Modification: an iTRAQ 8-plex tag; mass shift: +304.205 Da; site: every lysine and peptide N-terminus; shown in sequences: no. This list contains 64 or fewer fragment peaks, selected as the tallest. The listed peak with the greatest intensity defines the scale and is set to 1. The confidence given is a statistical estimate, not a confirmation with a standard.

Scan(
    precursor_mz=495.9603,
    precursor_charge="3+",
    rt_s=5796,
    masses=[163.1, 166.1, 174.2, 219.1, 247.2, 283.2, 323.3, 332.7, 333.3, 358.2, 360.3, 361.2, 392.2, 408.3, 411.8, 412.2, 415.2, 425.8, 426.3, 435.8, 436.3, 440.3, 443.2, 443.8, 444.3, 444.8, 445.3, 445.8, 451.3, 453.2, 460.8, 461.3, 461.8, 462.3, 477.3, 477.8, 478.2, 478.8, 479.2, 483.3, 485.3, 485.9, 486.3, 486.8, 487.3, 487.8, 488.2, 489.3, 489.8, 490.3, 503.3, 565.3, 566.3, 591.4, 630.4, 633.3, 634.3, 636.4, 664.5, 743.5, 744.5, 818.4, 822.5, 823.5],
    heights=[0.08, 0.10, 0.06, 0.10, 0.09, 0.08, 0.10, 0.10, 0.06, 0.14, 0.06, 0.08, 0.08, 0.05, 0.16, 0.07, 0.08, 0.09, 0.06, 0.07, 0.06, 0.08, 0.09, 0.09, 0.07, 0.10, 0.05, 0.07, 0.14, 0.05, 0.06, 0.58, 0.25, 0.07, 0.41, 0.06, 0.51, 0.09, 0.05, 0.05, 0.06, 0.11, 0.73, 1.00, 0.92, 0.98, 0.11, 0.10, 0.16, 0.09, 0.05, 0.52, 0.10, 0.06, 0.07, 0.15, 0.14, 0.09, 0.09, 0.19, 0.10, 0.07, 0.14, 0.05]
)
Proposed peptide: M[Oxidation]IVQENK [40%]; else SLMWVNK [25%]; else another sequence or form [35%]
The fragments do not clearly separate these candidates.
Observed mass: 1484.859 Da
Explained peaks (first sequence):
mz,ion
283.2,y2²⁺ or b2²⁺
411.8,y4²⁺
451.3,y1
461.3,y5²⁺ or b5²⁺
565.3,y2 or b2
636.4,a3
664.5,b3
822.5,y4
823.5,y4 iso1

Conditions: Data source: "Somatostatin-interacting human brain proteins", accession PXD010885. The biological material was derived from Homo sapiens. Sample details: material: brain frontal lobe extract; clinical group: non-dementia postmortem; extract: streptavidin affinity capture eluate with biotinylated somatostatin peptide baits; mixed baits: SST28, SST14, SST14Δ7–10 control. Proteolysis: trypsin. Spectra were acquired by CID fragmentation; the instrument was Orbitrap Fusion ETD. The fragment scans are low resolution (about ±0.5 m/z).